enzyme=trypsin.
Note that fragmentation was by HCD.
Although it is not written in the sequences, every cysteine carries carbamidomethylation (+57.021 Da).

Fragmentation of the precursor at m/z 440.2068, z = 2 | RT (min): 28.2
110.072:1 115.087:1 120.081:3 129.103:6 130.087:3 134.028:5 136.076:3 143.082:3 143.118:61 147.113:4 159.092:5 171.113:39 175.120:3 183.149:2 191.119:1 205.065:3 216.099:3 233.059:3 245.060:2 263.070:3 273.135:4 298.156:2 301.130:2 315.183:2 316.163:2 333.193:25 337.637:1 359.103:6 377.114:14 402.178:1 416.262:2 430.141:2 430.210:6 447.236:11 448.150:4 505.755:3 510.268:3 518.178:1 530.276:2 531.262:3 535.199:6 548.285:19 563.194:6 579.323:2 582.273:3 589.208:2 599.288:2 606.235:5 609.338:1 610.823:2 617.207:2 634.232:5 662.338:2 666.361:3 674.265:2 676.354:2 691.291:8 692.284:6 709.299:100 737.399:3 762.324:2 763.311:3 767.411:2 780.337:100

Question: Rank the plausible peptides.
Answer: VACTN(+0.98)WK
Confidence in the match: high

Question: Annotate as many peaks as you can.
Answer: {"y1-H2O": 129.10, "y1-NH3": 130.09, "a2": 143.12, "y1": 147.11, "immonium W": 159.09, "b2": 171.11, "y2-H2O": 315.18, "y2-NH3": 316.16, "y2": 333.19, "int(CTN(+0.98)-H2O)": 359.10, "int(CTN(+0.98))": 377.11, "y3-H2O": 430.21, "int(ACTN(+0.98))": 448.15, "y4-H2O": 531.26, "int(CTN(+0.98)W)": 563.19, "y5-H2O": 691.29, "y5": 709.30, "y6-H2O": 762.32, "y6-NH3": 763.31, "y6": 780.34}

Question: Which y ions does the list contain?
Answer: y1, y2, y5 and y6.

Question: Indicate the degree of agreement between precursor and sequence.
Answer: Error +3.9 ppm vs. calculated m/z 440.2051.

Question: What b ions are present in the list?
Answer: b2.

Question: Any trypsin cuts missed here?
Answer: Missed cleavages: none.